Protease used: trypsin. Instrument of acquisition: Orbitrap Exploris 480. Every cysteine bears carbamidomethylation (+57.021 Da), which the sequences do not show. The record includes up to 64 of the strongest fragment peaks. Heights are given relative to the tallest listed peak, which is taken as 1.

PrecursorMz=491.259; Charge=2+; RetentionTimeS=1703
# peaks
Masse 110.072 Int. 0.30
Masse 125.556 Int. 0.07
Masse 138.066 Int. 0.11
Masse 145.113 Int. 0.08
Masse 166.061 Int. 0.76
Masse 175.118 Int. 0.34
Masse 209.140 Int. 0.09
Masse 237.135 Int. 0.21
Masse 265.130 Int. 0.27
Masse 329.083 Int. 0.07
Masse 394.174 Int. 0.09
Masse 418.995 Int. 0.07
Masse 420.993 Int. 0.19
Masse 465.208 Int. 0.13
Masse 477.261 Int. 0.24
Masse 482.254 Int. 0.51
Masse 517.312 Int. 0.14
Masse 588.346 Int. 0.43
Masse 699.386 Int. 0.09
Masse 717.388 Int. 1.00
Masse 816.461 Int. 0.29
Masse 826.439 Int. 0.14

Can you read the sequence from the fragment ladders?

The neutral mass of the precursor (m/z 491.259, 2+) is 980.503 Da.

y ladder from the C-terminus, baseline water + proton = 19.018:
y1 175.118: +156.100 = R
y? 517.312: +342.194 = possibly R + W
y? 588.346: +71.034 = A
y? 717.388: +129.042 = E
y? 816.461: +99.073 = V
From the last y ion up to MH+: 165.05 = H with the terminal +27.99

b ladder (N-terminus first), start = proton (1.007):
b1 166.061: +165.054 = H with the terminal +27.99
b2 265.130: +99.069 = V
b3 394.174: +129.044 = E
b4 465.208: +71.034 = A

Combined: [Formyl]-HVEA<342.194>R. These steps give only the mass of each gap.

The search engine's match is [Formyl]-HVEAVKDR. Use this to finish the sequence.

The gap of 342.194 is VKD, calculated 342.190.
Total: 980.504 Da calculated, 980.503 Da from the precursor.

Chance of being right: 0.90
Peak labels: y1 = 175.118, y4 = 517.312, y5 = 588.346, y6 = 717.388, y7 = 816.461, b1 = 166.061, b2 = 265.130, b3 = 394.174, b4 = 465.208, y6-H2O = 699.386, a1 = 138.066, a2 = 237.135, precursor-H2O 2+ = 482.254, H immonium = 110.072